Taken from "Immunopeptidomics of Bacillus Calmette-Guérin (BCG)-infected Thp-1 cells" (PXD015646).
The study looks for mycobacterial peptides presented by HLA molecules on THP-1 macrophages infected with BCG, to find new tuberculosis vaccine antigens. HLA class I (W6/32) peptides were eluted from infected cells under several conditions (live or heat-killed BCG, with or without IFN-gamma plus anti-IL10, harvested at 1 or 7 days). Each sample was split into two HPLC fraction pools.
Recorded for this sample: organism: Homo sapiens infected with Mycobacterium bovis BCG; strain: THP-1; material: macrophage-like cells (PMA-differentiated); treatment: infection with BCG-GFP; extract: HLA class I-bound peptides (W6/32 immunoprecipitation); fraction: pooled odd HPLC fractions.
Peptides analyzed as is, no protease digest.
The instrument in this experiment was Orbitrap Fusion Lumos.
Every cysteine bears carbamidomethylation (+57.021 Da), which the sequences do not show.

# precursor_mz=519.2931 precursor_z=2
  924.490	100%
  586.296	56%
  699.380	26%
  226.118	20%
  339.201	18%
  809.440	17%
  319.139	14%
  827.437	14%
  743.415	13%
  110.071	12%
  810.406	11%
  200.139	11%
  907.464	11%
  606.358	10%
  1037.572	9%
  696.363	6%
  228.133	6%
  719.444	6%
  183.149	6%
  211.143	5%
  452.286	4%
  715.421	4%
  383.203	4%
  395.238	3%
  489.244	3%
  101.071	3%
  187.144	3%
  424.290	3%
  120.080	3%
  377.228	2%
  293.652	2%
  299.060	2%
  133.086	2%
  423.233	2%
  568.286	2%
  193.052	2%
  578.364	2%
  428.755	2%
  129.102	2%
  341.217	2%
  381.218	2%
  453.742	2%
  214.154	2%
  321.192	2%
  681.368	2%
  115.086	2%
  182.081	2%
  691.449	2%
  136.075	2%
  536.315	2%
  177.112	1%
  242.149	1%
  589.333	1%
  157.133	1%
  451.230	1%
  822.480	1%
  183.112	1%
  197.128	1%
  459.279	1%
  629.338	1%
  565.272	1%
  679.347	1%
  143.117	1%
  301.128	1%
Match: LPQLPGLHY
Conf.: 99%
Monoisotopic mass: 1036.5706 Da | Intensity explained: 76% | Cleavages seen: 8 of 8 | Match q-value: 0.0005 | Residues the ladder does not order: none
Fragment assignments:
m/z 101.071: Q immonium
m/z 110.071: H immonium
m/z 136.075: Y immonium
m/z 182.081: y1
m/z 183.149: a2
m/z 211.143: b2
m/z 214.154: int QL-CO
m/z 226.118: int PQ
m/z 242.149: int QL
m/z 293.652: y5 2+
m/z 301.128: y2-H2O
m/z 319.139: y2
m/z 321.192: b3-H2O
m/z 339.201: b3
m/z 424.290: a4
m/z 428.755: b8 2+
m/z 452.286: b4
m/z 489.244: y4
m/z 578.364: a6
m/z 586.296: y5
m/z 589.333: b6-NH3
m/z 606.358: b6
m/z 691.449: a7
m/z 699.380: y6
m/z 719.444: b7
m/z 810.406: y7-NH3
m/z 827.437: y7
m/z 907.464: y8-NH3
m/z 924.490: y8
m/z 1037.572: prec